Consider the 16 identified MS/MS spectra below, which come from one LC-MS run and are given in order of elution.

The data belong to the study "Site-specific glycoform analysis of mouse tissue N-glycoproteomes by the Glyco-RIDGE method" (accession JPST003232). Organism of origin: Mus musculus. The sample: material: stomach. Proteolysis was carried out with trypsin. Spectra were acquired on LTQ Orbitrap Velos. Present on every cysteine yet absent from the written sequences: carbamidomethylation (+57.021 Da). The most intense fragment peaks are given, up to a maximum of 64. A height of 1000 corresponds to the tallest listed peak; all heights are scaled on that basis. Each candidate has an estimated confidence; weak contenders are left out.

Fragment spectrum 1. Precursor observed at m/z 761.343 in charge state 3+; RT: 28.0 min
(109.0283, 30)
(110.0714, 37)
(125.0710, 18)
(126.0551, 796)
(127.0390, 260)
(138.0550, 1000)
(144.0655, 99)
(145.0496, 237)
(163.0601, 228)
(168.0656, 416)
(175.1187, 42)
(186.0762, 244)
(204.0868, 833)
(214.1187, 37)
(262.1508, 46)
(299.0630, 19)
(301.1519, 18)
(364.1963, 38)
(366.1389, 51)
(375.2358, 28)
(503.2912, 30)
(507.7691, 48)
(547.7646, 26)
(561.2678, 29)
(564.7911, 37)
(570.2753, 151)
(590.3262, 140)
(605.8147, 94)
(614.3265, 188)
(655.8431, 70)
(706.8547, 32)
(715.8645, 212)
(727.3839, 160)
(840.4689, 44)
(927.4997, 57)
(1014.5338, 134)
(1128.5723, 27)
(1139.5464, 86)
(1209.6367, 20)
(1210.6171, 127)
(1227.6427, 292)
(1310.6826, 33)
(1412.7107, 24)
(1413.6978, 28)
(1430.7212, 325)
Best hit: VN[Glycan:HexNAc2Hex4]SSLHSQISR
How sure: probable
Protein's organism: Mus musculus | Neutral mass: 2281.007 Da
Annotation:
m/z 110.0714: immonium H
m/z 138.0550: ox HexNAc fragment
m/z 144.0655: ox HexNAc fragment
m/z 168.0656: ox HexNAc-2H2O
m/z 175.1187: y(1)
m/z 186.0762: ox HexNAc-H2O
m/z 204.0868: ox HexNAc
m/z 214.1187: b(2)
m/z 262.1508: y(2)
m/z 301.1519: b(3)
m/z 364.1963: y(6)^2+
m/z 366.1389: ox HexHexNAc
m/z 375.2358: y(3)
m/z 503.2912: y(4)
m/z 507.7691: y(9)^2+
m/z 564.7911: y(10)^2+
m/z 590.3262: y(5)
m/z 614.3265: Y0^2+
m/z 715.8645: Y1^2+
m/z 727.3839: y(6)
m/z 840.4689: y(7)
m/z 927.4997: y(8)
m/z 1014.5338: y(9)
m/z 1128.5723: y(10)
m/z 1227.6427: Y0
m/z 1430.7212: Y1

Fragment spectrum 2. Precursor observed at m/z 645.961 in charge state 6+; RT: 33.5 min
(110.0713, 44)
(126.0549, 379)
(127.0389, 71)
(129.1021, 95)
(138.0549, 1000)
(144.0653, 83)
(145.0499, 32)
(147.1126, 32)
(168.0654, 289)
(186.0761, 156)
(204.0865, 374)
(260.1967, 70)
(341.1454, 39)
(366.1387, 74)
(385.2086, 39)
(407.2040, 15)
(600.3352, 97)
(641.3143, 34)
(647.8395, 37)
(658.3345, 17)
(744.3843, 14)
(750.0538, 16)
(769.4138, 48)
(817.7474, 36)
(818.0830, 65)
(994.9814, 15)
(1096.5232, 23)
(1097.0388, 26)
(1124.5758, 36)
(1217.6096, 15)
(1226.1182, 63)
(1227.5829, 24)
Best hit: SRYPHKPEIN[Glycan:HexNAc4Hex5]STTHPGADLK
How sure: probable
Protein's organism: Mus musculus | Neutral mass: 3869.722 Da
Annotation:
m/z 110.0713: immonium H
m/z 129.1021: y(1)-H2O
m/z 138.0549: ox HexNAc fragment
m/z 144.0653: ox HexNAc fragment
m/z 147.1126: y(1)
m/z 168.0654: ox HexNAc-2H2O
m/z 186.0761: ox HexNAc-H2O
m/z 204.0865: ox HexNAc
m/z 260.1967: y(2)
m/z 341.1454: int(PGAD)
m/z 366.1387: ox HexHexNAc
m/z 385.2086: b(6)^2+
m/z 407.2040: b(3)
m/z 600.3352: y(6)
m/z 641.3143: b(5)
m/z 750.0538: Y0^3+
m/z 769.4138: b(6)
m/z 817.7474: Y1^3+
m/z 818.0830: Y1^3+ isotope
m/z 994.9814: b(18)^2+
m/z 1124.5758: Y0^2+
m/z 1226.1182: Y1^2+

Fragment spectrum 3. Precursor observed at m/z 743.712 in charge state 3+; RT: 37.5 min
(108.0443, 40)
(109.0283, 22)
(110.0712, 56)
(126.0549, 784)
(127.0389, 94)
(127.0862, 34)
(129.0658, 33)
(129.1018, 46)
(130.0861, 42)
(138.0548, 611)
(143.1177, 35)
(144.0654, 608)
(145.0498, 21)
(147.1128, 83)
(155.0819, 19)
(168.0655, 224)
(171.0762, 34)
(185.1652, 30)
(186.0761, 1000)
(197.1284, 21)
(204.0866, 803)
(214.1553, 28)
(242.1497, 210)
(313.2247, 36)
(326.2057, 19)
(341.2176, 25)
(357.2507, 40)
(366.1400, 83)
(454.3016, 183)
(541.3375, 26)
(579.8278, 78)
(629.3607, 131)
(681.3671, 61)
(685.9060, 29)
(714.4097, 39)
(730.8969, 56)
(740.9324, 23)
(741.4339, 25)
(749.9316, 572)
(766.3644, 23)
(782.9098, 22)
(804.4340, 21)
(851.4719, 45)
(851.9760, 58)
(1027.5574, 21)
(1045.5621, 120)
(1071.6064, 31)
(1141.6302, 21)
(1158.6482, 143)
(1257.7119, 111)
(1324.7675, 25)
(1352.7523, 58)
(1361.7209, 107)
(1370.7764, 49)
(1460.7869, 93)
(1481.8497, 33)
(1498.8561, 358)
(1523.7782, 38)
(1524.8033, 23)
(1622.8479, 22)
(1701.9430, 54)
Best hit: AGIVSSSRVTSPPLK with O-linked sugar of composition HexNAc2Hex2 (+730.264 Da) (unlocalised)
How sure: probable
Neutral mass: 2228.114 Da
Annotation:
m/z 129.0658: b(2)
m/z 129.1018: y(1)-H2O
m/z 130.0861: y(1)-NH3
m/z 138.0548: ox HexNAc fragment
m/z 144.0654: ox HexNAc fragment
m/z 147.1128: y(1)
m/z 168.0655: ox HexNAc-2H2O
m/z 186.0761: ox HexNAc-H2O
m/z 204.0866: ox HexNAc
m/z 214.1553: a(3)
m/z 242.1497: b(3)
m/z 313.2247: a(4)
m/z 341.2176: b(4)
m/z 357.2507: y(3)
m/z 366.1400: ox HexHexNAc
m/z 454.3016: y(4)
m/z 541.3375: y(5)
m/z 579.8278: y(11)^2+
m/z 629.3607: y(12)^2+
m/z 685.9060: y(13)^2+
m/z 714.4097: y(14)^2+
m/z 749.9316: Y0^2+
m/z 851.4719: Y1^2+
m/z 851.9760: Y1^2+ isotope
m/z 1027.5574: b(11)-H2O
m/z 1045.5621: b(11)
m/z 1071.6064: y(10)
m/z 1141.6302: y(11)-NH3
m/z 1158.6482: y(11)
m/z 1257.7119: y(12)
m/z 1352.7523: b(14)
m/z 1498.8561: Y0
m/z 1701.9430: Y1

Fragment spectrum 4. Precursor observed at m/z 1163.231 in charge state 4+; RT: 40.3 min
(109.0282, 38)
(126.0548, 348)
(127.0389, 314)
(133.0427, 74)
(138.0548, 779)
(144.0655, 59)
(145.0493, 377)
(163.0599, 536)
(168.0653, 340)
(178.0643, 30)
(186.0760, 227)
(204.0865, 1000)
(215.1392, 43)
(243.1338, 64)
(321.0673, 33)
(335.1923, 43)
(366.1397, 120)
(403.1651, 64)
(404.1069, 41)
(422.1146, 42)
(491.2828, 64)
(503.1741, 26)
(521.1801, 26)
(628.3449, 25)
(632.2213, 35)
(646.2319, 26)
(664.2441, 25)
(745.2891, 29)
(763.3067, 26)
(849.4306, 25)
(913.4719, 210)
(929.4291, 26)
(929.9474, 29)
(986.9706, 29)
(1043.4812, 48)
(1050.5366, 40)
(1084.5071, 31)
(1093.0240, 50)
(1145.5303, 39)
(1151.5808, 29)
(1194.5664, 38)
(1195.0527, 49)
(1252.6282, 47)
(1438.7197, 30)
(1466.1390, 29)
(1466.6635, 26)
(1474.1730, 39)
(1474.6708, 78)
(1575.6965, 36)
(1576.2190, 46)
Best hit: IECCTVVNNCSTASVTTHPTSHGVSTK + an N-glycan of composition HexNAc2Hex8 (+1702.581 Da) (site open)
How sure: probable
Neutral mass: 4648.895 Da
Annotation:
m/z 133.0427: immonium C(cam)
m/z 138.0548: ox HexNAc fragment
m/z 144.0655: ox HexNAc fragment
m/z 168.0653: ox HexNAc-2H2O
m/z 186.0760: ox HexNAc-H2O
m/z 204.0865: ox HexNAc
m/z 215.1392: a(2)
m/z 243.1338: b(2)
m/z 321.0673: int(CC)
m/z 335.1923: y(3)
m/z 366.1397: ox HexHexNAc
m/z 403.1651: b(3)
m/z 404.1069: int(CCT-H2O)
m/z 422.1146: int(CCT)
m/z 491.2828: y(5)
m/z 628.3449: y(6)
m/z 646.2319: b(5)-H2O
m/z 664.2441: b(5)
m/z 745.2891: b(6)-H2O
m/z 763.3067: b(6)
m/z 849.4306: y(17)^2+
m/z 913.4719: y(9)
m/z 929.4291: y(18)^2+
m/z 1043.4812: y(20)^2+
m/z 1050.5366: y(10)
m/z 1084.5071: y(21)-NH3^2+
m/z 1093.0240: y(21)^2+
m/z 1151.5808: y(11)
m/z 1252.6282: y(12)
m/z 1438.7197: y(14)
m/z 1474.1730: Y0^2+
m/z 1474.6708: Y0^2+ isotope
m/z 1575.6965: Y1^2+

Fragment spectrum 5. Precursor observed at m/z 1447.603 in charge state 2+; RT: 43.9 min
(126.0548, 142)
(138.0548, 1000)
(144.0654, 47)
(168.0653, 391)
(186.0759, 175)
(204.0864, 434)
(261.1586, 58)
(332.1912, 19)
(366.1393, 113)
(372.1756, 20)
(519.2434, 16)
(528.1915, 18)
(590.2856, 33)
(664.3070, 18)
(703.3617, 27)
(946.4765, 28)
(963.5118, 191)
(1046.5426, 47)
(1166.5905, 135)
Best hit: LFIEEANK plus an N-glycan near 1931 Da; its composition is open
How sure: probable
Neutral mass: 2893.191 Da
Annotation:
m/z 138.0548: ox HexNAc fragment
m/z 144.0654: ox HexNAc fragment
m/z 168.0653: ox HexNAc-2H2O
m/z 186.0759: ox HexNAc-H2O
m/z 204.0864: ox HexNAc
m/z 261.1586: b(2)
m/z 332.1912: y(3)
m/z 366.1393: ox HexHexNAc
m/z 372.1756: int(IEE)
m/z 519.2434: int(FIEE)
m/z 528.1915: ox Hex2HexNAc
m/z 590.2856: y(5)
m/z 703.3617: b(6)
m/z 963.5118: Y0
m/z 1166.5905: Y1

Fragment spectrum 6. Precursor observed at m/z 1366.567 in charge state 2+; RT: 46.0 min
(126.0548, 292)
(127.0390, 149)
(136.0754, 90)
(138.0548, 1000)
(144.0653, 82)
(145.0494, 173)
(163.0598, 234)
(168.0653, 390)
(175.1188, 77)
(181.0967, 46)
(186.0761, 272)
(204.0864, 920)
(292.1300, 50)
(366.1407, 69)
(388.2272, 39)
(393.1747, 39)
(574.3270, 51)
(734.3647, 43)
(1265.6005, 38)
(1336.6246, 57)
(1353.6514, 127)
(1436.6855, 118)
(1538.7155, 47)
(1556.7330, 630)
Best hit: YQTLN[Glycan:HexNAc2Hex6]CSVNVR
How sure: probable
Neutral mass: 2731.119 Da
Annotation:
m/z 136.0754: immonium Y
m/z 138.0548: ox HexNAc fragment
m/z 144.0653: ox HexNAc fragment
m/z 168.0653: ox HexNAc-2H2O
m/z 175.1188: y(1)
m/z 186.0761: ox HexNAc-H2O
m/z 204.0864: ox HexNAc
m/z 292.1300: b(2)
m/z 366.1407: ox HexHexNAc
m/z 388.2272: y(3)
m/z 393.1747: b(3)
m/z 574.3270: y(5)
m/z 734.3647: y(6)
m/z 1353.6514: Y0
m/z 1556.7330: Y1

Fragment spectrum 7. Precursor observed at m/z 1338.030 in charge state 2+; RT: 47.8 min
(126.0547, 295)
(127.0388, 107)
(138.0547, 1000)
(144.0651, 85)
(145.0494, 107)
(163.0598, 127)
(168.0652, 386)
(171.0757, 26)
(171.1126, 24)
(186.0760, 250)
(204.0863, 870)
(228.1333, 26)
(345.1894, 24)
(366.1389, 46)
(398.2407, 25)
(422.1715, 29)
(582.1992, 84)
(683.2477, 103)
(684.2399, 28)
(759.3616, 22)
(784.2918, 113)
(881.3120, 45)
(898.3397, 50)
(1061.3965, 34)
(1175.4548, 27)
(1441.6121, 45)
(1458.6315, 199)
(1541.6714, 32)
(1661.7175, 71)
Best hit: LGLNYN[Glycan:HexNAc2Hex5]TTCCDK
How sure: probable
Protein's organism: Mus musculus | Neutral mass: 2674.045 Da
Annotation:
m/z 138.0547: ox HexNAc fragment
m/z 144.0651: ox HexNAc fragment
m/z 168.0652: ox HexNAc-2H2O
m/z 171.1126: b(2)
m/z 186.0760: ox HexNAc-H2O
m/z 204.0863: ox HexNAc
m/z 228.1333: int(LN)
m/z 366.1389: ox HexHexNAc
m/z 398.2407: b(4)
m/z 422.1715: y(3)
m/z 582.1992: y(4)
m/z 683.2477: y(5)
m/z 759.3616: b(7)-NH3
m/z 784.2918: y(6)
m/z 881.3120: y(7)-NH3
m/z 898.3397: y(7)
m/z 1061.3965: y(8)
m/z 1175.4548: y(9)
m/z 1458.6315: Y0
m/z 1661.7175: Y1

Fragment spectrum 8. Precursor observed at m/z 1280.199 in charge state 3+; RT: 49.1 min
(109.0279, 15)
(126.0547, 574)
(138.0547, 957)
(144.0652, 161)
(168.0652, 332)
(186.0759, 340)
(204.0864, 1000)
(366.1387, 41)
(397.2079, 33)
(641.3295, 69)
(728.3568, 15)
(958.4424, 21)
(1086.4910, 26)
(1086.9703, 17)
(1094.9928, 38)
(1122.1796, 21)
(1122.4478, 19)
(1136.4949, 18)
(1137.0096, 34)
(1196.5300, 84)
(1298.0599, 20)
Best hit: LRNPCTSEQNCTSPFSYK plus an N-glycan near 1648 Da; its composition is open, taking the precursor as the M+2 isotope peak
How sure: probable
Neutral mass: 3837.575 Da
Annotation:
m/z 138.0547: ox HexNAc fragment
m/z 144.0652: ox HexNAc fragment
m/z 168.0652: ox HexNAc-2H2O
m/z 186.0759: ox HexNAc-H2O
m/z 204.0864: ox HexNAc
m/z 366.1387: ox HexHexNAc
m/z 397.2079: y(3)
m/z 641.3295: b(5)
m/z 728.3568: y(6)
m/z 958.4424: b(8)
m/z 1086.4910: b(9)
m/z 1094.9928: Y0^2+
m/z 1196.5300: Y1^2+
m/z 1298.0599: Y2^2+

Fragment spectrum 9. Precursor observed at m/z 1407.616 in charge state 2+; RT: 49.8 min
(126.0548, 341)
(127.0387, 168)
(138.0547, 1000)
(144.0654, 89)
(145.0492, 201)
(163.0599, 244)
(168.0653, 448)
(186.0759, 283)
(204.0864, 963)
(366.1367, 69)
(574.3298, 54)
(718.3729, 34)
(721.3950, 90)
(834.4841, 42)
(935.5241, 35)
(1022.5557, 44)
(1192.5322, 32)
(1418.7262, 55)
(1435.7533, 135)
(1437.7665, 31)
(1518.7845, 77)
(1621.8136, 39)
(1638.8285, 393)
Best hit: GELN[Glycan:HexNAc2Hex6]STLFSSRPK
How sure: probable
Protein's organism: Mus musculus | Neutral mass: 2813.217 Da
Annotation:
m/z 138.0547: ox HexNAc fragment
m/z 144.0654: ox HexNAc fragment
m/z 168.0653: ox HexNAc-2H2O
m/z 186.0759: ox HexNAc-H2O
m/z 204.0864: ox HexNAc
m/z 366.1367: ox HexHexNAc
m/z 574.3298: y(5)
m/z 718.3729: Y0^2+
m/z 721.3950: y(6)
m/z 834.4841: y(7)
m/z 935.5241: y(8)
m/z 1022.5557: y(9)
m/z 1435.7533: Y0
m/z 1638.8285: Y1

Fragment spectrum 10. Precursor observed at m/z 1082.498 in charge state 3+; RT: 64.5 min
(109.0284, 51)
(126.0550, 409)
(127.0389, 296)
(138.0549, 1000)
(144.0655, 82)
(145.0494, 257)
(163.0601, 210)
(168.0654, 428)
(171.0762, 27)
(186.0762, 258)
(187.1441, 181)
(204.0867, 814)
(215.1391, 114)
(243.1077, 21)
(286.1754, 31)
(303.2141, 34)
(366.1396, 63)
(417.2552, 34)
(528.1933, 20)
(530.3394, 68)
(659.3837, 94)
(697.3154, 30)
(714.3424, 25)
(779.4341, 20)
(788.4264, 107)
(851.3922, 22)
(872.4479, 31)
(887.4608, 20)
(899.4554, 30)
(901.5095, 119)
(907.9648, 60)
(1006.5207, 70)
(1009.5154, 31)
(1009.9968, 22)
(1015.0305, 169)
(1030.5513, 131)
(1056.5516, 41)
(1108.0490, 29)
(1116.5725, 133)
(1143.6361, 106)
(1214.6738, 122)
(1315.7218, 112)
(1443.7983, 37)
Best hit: TLAGEN[Glycan:HexNAc2Hex5]QTALEIEELNRK
How sure: probable
Protein's organism: Mus musculus | Neutral mass: 3244.472 Da
Annotation:
m/z 138.0549: ox HexNAc fragment
m/z 144.0655: ox HexNAc fragment
m/z 168.0654: ox HexNAc-2H2O
m/z 186.0762: ox HexNAc-H2O
m/z 187.1441: a(2)
m/z 204.0867: ox HexNAc
m/z 215.1391: b(2)
m/z 243.1077: int(NQ)
m/z 286.1754: b(3)
m/z 303.2141: y(2)
m/z 366.1396: ox HexHexNAc
m/z 417.2552: y(3)
m/z 528.1933: ox Hex2HexNAc
m/z 530.3394: y(4)
m/z 659.3837: y(5)
m/z 697.3154: b(7)-NH3
m/z 714.3424: b(7)
m/z 788.4264: y(6)
m/z 872.4479: y(15)^2+
m/z 899.4554: y(16)-NH3^2+
m/z 901.5095: y(7)
m/z 907.9648: y(16)^2+
m/z 1015.0305: Y0^2+
m/z 1030.5513: y(8)
m/z 1116.5725: Y1^2+
m/z 1143.6361: y(9)
m/z 1214.6738: y(10)
m/z 1315.7218: y(11)

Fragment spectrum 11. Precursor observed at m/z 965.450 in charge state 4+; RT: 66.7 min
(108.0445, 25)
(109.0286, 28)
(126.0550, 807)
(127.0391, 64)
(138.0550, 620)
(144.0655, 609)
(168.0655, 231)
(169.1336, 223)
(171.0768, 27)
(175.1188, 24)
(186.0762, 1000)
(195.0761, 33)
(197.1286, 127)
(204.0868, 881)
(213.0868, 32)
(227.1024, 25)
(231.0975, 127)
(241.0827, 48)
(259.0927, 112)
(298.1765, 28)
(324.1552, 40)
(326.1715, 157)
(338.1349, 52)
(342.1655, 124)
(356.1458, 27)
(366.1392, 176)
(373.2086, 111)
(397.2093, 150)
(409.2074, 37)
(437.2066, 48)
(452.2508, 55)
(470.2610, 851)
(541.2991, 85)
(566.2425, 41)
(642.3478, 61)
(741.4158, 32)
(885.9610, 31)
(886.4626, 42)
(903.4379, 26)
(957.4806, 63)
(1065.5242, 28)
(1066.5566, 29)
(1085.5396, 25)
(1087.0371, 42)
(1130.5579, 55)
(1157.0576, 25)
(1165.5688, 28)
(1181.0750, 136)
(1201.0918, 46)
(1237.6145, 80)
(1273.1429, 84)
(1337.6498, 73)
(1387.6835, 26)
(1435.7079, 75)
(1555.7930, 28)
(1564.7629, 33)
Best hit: EEPVEALTSSWEHGPRGAEPEVVTAPPEK, carrying O-linked sugar of composition HexNAc2Hex2 (+730.264 Da) at an undetermined site
How sure: probable
Neutral mass: 3857.771 Da
Annotation:
m/z 138.0550: ox HexNAc fragment
m/z 144.0655: ox HexNAc fragment
m/z 168.0655: ox HexNAc-2H2O
m/z 169.1336: int(PV-CO)
m/z 186.0762: ox HexNAc-H2O
m/z 197.1286: int(PV)
m/z 204.0868: ox HexNAc
m/z 227.1024: int(EP)
m/z 231.0975: a(2)
m/z 241.0827: b(2)-H2O
m/z 259.0927: b(2)
m/z 324.1552: int(PPE)
m/z 326.1715: int(EPV)
m/z 338.1349: b(3)-H2O
m/z 356.1458: b(3)
m/z 366.1392: ox HexHexNAc
m/z 373.2086: y(3)
m/z 397.2093: int(PVEA)
m/z 437.2066: b(4)-H2O
m/z 452.2508: y(4)-H2O
m/z 470.2610: y(4)
m/z 541.2991: y(5)
m/z 566.2425: b(5)-H2O
m/z 642.3478: y(6)
m/z 741.4158: y(7)
m/z 885.9610: y(17)^2+
m/z 886.4626: y(17)^2+ isotope
m/z 903.4379: b(16)^2+
m/z 957.4806: y(27)^3+
m/z 1087.0371: y(20)^2+
m/z 1130.5579: y(21)^2+
m/z 1181.0750: y(22)^2+
m/z 1237.6145: y(23)^2+
m/z 1273.1429: y(24)^2+
m/z 1337.6498: y(25)^2+
m/z 1435.7079: y(27)^2+
m/z 1564.7629: Y0^2+

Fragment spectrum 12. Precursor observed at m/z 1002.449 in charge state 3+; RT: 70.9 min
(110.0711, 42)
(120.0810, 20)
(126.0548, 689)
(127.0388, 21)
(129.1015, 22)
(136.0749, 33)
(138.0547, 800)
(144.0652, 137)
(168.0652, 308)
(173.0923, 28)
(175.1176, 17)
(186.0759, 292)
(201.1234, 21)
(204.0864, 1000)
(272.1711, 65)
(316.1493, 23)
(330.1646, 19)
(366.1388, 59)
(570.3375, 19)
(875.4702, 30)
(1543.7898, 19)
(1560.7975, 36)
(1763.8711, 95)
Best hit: ITDIENGTFANIPR, glycosylated (about 1445 Da of glycan, composition uncertain)
How sure: probable
Neutral mass: 3004.325 Da
Annotation:
m/z 120.0810: immonium F
m/z 138.0547: ox HexNAc fragment
m/z 144.0652: ox HexNAc fragment
m/z 168.0652: ox HexNAc-2H2O
m/z 175.1176: y(1)
m/z 186.0759: ox HexNAc-H2O
m/z 204.0864: ox HexNAc
m/z 272.1711: y(2)
m/z 330.1646: b(3)
m/z 366.1388: ox HexHexNAc
m/z 570.3375: y(5)
m/z 875.4702: y(8)
m/z 1560.7975: Y0
m/z 1763.8711: Y1

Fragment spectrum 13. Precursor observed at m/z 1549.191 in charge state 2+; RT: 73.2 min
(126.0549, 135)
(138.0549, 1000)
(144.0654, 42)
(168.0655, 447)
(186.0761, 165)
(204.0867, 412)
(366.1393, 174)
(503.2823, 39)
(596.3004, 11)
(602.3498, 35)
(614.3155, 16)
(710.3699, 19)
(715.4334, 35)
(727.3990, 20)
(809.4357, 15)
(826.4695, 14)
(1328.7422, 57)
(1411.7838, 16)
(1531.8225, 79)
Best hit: GVNETLLVNELK with an N-glycan of about 1769 Da, composition not settled
How sure: probable
Neutral mass: 3096.367 Da
Annotation:
m/z 138.0549: ox HexNAc fragment
m/z 144.0654: ox HexNAc fragment
m/z 168.0655: ox HexNAc-2H2O
m/z 186.0761: ox HexNAc-H2O
m/z 204.0867: ox HexNAc
m/z 366.1393: ox HexHexNAc
m/z 503.2823: y(4)
m/z 596.3004: b(6)-H2O
m/z 602.3498: y(5)
m/z 614.3155: b(6)
m/z 710.3699: b(7)-NH3
m/z 715.4334: y(6)
m/z 727.3990: b(7)
m/z 809.4357: b(8)-NH3
m/z 826.4695: b(8)
m/z 1328.7422: Y0
m/z 1531.8225: Y1

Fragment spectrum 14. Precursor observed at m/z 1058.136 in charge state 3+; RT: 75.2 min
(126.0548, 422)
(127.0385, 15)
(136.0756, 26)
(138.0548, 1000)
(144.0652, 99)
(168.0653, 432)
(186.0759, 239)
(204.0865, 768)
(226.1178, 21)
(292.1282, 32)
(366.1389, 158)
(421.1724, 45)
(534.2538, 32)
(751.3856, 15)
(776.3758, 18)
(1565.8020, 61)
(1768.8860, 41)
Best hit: YQEIIELESSLNK, glycosylated (about 1607 Da of glycan, composition uncertain)
How sure: probable
Neutral mass: 3171.386 Da
Annotation:
m/z 136.0756: immonium Y
m/z 138.0548: ox HexNAc fragment
m/z 144.0652: ox HexNAc fragment
m/z 168.0653: ox HexNAc-2H2O
m/z 186.0759: ox HexNAc-H2O
m/z 204.0865: ox HexNAc
m/z 292.1282: b(2)
m/z 366.1389: ox HexHexNAc
m/z 421.1724: b(3)
m/z 534.2538: b(4)
m/z 776.3758: b(6)
m/z 1565.8020: Y0
m/z 1768.8860: Y1

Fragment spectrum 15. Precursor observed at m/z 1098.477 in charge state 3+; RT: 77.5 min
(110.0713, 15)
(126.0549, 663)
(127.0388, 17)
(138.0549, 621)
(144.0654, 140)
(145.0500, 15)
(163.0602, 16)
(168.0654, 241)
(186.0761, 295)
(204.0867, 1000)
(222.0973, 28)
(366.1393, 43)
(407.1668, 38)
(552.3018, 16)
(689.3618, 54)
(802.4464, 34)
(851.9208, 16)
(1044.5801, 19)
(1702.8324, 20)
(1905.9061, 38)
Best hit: DNATQEEILHYLEK, glycosylated (about 1591 Da of glycan, composition uncertain)
How sure: probable
Neutral mass: 3292.409 Da
Annotation:
m/z 110.0713: immonium H
m/z 138.0549: ox HexNAc fragment
m/z 144.0654: ox HexNAc fragment
m/z 168.0654: ox HexNAc-2H2O
m/z 186.0761: ox HexNAc-H2O
m/z 204.0867: ox HexNAc
m/z 366.1393: ox HexHexNAc
m/z 552.3018: y(4)
m/z 689.3618: y(5)
m/z 802.4464: y(6)
m/z 851.9208: Y0^2+
m/z 1044.5801: y(8)
m/z 1702.8324: Y0
m/z 1905.9061: Y1

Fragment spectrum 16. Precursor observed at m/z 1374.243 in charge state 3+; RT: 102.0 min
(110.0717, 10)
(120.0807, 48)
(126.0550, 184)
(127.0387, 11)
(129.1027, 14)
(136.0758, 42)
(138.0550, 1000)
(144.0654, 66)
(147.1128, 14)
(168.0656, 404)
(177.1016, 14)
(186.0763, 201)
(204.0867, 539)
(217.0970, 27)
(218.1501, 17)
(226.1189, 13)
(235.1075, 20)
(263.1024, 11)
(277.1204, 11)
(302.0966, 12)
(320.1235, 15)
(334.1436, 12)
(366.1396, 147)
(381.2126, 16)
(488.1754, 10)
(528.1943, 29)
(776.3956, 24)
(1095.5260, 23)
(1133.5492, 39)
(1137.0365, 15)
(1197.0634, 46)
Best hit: YELRVDLEDFENNTAYAK with an N-glycan of about 1931 Da, composition not settled
How sure: probable
Neutral mass: 4119.707 Da
Annotation:
m/z 120.0807: immonium F
m/z 129.1027: y(1)-H2O
m/z 136.0758: immonium Y
m/z 138.0550: ox HexNAc fragment
m/z 144.0654: ox HexNAc fragment
m/z 147.1128: y(1)
m/z 168.0656: ox HexNAc-2H2O
m/z 186.0763: ox HexNAc-H2O
m/z 204.0867: ox HexNAc
m/z 218.1501: y(2)
m/z 235.1075: int(AY)
m/z 263.1024: int(DF)
m/z 277.1204: int(FE)
m/z 366.1396: ox HexHexNAc
m/z 381.2126: y(3)
m/z 528.1943: ox Hex2HexNAc
m/z 776.3956: b(6)
m/z 1095.5260: Y0^2+
m/z 1133.5492: b(9)
m/z 1197.0634: Y1^2+